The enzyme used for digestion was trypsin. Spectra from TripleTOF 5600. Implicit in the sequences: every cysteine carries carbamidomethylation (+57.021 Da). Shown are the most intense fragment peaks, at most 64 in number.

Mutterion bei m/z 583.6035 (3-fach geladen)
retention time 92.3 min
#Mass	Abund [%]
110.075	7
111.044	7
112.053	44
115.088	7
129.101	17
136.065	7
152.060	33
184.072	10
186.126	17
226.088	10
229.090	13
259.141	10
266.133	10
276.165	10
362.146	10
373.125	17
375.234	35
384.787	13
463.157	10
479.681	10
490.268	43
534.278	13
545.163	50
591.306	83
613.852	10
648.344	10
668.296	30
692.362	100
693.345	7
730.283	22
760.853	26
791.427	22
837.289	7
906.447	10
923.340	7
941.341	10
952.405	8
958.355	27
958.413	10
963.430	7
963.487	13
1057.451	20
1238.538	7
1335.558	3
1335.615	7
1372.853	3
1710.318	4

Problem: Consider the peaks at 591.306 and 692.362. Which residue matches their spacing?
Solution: The spacing comes out at 101.056. That corresponds to threonine (T), residue mass 101.048.

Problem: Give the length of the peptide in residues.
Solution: Number of residues: 16.

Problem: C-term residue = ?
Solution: R, arginine.

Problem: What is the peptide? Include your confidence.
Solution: NNGKPCDGDVTTDVTR (confidence 0.99)

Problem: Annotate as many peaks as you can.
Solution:
y6	692.362
y5	591.306
int PCDGD	545.163
y4	490.268
y3	375.234
y12(2+)	668.296
b9	958.355
y14(2+)	760.853
y7	791.427
b10	1057.451
int GK	186.126
b2	229.090
y9	963.487
b9-17	941.341
y2-17	259.141
y2	276.165
b9(2+)	479.681
y8	906.447
y11	1238.538

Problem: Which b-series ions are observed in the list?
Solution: b2, b9 and b10.